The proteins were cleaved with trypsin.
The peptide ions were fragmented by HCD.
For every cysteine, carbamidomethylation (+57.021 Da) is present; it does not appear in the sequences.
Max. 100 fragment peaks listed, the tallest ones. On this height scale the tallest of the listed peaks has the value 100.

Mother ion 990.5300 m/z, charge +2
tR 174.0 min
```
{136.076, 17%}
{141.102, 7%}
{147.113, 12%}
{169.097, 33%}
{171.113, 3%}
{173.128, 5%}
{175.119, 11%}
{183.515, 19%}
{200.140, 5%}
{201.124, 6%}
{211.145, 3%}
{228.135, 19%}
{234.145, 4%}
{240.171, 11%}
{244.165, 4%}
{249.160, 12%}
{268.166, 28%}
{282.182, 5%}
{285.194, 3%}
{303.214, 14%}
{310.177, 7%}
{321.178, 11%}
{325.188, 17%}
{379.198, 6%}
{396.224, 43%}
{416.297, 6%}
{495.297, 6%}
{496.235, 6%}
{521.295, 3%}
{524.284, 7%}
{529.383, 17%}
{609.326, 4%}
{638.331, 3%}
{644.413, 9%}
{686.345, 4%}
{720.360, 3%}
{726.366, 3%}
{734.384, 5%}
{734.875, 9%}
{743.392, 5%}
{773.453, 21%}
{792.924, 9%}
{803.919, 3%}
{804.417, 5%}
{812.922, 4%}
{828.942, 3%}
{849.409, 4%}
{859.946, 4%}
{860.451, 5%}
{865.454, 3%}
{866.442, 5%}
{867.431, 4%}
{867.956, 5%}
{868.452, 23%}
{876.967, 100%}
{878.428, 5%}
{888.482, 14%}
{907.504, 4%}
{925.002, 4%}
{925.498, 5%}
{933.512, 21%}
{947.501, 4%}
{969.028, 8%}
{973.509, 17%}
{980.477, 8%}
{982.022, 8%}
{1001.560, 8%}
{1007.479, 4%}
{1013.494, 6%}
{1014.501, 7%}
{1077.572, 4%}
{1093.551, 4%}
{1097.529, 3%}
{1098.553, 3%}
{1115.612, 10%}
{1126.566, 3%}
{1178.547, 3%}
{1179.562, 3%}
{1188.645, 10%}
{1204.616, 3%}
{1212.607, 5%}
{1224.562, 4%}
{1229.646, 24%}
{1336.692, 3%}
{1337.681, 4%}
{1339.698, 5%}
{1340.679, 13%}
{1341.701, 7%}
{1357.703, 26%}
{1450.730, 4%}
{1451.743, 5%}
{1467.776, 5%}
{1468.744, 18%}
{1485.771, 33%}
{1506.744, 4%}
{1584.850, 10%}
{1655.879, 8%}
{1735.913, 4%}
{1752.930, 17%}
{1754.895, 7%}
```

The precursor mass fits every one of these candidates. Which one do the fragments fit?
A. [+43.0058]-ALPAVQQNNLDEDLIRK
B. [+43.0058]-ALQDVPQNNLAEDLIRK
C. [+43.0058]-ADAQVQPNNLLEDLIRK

Candidate A, [+43.0058]-ALPAVQQNNLDEDLIRK. The matched b and y ions number 24 for A, 11 for B and 7 for C.

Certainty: 99%
Peak assignments: y15++ = 876.967 | b4 = 396.224 | y12 = 1485.771 | internal PA = 169.097 | internal PAV = 268.166 | y11 = 1357.703 | y10 = 1229.646 | y15-NH3++ = 868.452 | y16++ = 933.512 | y6 = 773.453 | b2 = 228.135 | y12-NH3 = 1468.744 | y4 = 529.383 | y15 = 1752.930 | b3 = 325.188 | y2 = 303.214 | y7 = 888.482 | y11-NH3 = 1340.679 | y1 = 147.113 | y9 = 1115.612 | y13 = 1584.850 | y12-NH3++ = 734.875 | y5 = 644.413 | y13++ = 792.924 | y8 = 1001.560 | y14 = 1655.879 | p-NH3++ = 982.022 | internal PAVQQ = 524.284 | internal PA-CO = 141.102 | b5 = 495.297 | y3 = 416.297 | y12++ = 743.392 | a2 = 200.140 | y15-H2O++ = 867.956 | y11-H2O = 1339.698 | internal LPA = 282.182 | y16-NH3++ M+1 = 925.498 | y12-H2O = 1467.776 | b7-NH3 = 734.384 | y15-NH3 = 1735.913 | y16-NH3++ = 925.002 | internal PAVQQN = 638.331 | b8 = 865.454 | internal LP = 211.145 | internal AV = 171.113